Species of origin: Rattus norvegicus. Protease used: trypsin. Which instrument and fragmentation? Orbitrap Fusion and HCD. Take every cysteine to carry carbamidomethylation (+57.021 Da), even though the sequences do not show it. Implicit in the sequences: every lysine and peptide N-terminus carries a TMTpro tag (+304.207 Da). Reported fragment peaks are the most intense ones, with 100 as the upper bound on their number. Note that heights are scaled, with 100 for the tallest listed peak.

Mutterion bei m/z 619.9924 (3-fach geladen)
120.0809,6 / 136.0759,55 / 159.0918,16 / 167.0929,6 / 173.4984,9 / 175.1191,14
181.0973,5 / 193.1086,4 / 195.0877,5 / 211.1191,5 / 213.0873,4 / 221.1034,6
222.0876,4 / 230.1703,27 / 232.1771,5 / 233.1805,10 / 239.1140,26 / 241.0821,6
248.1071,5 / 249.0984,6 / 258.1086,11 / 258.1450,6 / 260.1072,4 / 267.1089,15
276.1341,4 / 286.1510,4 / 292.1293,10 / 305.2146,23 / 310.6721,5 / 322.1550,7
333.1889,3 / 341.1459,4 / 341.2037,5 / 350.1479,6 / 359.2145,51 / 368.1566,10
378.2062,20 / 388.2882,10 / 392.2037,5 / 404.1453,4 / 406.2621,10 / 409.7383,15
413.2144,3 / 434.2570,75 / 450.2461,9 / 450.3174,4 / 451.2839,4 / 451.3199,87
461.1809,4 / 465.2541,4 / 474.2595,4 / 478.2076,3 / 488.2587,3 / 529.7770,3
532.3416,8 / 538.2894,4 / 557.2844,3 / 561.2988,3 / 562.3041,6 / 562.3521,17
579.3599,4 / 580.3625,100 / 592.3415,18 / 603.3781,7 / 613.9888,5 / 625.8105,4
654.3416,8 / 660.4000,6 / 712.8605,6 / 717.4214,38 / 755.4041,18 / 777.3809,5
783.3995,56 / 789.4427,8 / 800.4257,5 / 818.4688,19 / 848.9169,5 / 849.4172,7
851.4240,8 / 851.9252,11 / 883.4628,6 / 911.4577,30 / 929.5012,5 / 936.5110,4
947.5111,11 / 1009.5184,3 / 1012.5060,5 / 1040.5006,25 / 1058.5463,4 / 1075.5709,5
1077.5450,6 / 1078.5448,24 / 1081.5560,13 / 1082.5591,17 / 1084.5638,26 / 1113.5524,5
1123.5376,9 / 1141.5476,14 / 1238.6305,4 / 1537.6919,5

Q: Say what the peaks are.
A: 451.3199 -> y1 +K; 580.3625 -> y2 +E; 717.4214 -> y3 +H; 359.2145 -> y3++; 818.4688 -> y4 +T; 409.7383 -> y4++; 947.5111 -> y5 +E; 474.2595 -> y5++; 1075.5709 -> y6 +Q; 538.2894 -> y6++; 1238.6305 -> y7 +Y; 712.8605 -> y8++ +W; 434.2570 -> b1 +E; 783.3995 -> b3 +WY; 911.4577 -> b4 +Q; 1040.5006 -> b5 +E; 1141.5476 -> b6 +T; 562.3521 -> y2-H2O; 929.5012 -> y5-H2O; 465.2541 -> y5-H2O++; 1058.5463 -> y6-NH3; 529.7770 -> y6-NH3++; 1123.5376 -> b6-H2O; 406.2621 -> a1; 592.3415 -> a2; 755.4041 -> a3; 883.4628 -> a4; 1012.5060 -> a5; 1113.5524 -> a6; 613.9888 -> p-H2O+++; 211.1191 -> TH-CO internal; 221.1034 -> TH-H2O internal; 239.1140 -> TH internal; 249.0984 -> HE-H2O internal; 258.1086 -> QE internal; 267.1089 -> HE internal; 292.1293 -> YQ internal; 322.1550 -> WY-CO internal; 350.1479 -> WY internal; 368.1566 -> ETH internal; 478.2076 -> WYQ internal; 136.0759 -> immonium Y; 159.0918 -> immonium W; 305.2146 -> intact tag

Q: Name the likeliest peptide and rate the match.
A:
  EWYQETHEK - 99%

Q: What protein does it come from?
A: Microtubule-associated protein 1B (Map1b, P15205), residues 2424 to 2432.

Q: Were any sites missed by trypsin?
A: The peptide contains none.